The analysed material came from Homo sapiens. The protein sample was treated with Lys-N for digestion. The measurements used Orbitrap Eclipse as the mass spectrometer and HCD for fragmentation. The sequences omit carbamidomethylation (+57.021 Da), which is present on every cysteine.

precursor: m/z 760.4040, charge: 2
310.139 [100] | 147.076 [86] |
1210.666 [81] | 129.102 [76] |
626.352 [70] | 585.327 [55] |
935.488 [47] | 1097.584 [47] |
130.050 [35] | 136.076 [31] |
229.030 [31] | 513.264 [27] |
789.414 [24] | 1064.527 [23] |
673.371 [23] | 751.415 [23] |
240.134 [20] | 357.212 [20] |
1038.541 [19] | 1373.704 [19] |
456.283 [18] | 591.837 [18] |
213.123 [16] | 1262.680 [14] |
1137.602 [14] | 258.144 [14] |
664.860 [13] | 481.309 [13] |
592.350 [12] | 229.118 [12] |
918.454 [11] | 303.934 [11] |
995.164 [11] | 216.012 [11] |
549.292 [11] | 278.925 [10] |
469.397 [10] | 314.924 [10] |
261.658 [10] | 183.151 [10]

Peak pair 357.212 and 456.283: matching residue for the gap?
The two peaks differ by 99.071; this matches valine (V), residue mass 99.068.

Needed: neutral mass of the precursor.
First m/z − 1.00728, then × 2: 1518.793 Da.

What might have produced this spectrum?
KEVVEPKDTAIYQ
Assignment confidence: 0.99

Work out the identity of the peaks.
| m/z | ion |
|---|---|
| 310.139 | y2+ |
| 147.076 | y1+ |
| 1210.666 | b11+ |
| 626.352 | internal PKDTAI |
| 585.327 | b5+ |
| 935.488 | y8+ |
| 1097.584 | b10+ |
| 130.050 | y1-NH3+ |
| 136.076 | imm Y |
| 513.264 | internal PKDTA |
| 1064.527 | y9+ |
| 240.134 | b2-H2O+ |
| 357.212 | b3+ |
| 456.283 | b4+ |
| 1262.680 | y11+ |
| 258.144 | b2+ |
| 229.118 | internal EV |
| 918.454 | y8-NH3+ |
| 549.292 | b10++ |

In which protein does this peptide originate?
Microtubule-associated protein 1A (MAP1A, P78559), residues 1377 to 1389.

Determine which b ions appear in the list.
b2, b3, b4, b5, b10 and b11.

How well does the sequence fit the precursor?
With a calculated m/z of 760.4038, the error comes to +0.3 ppm.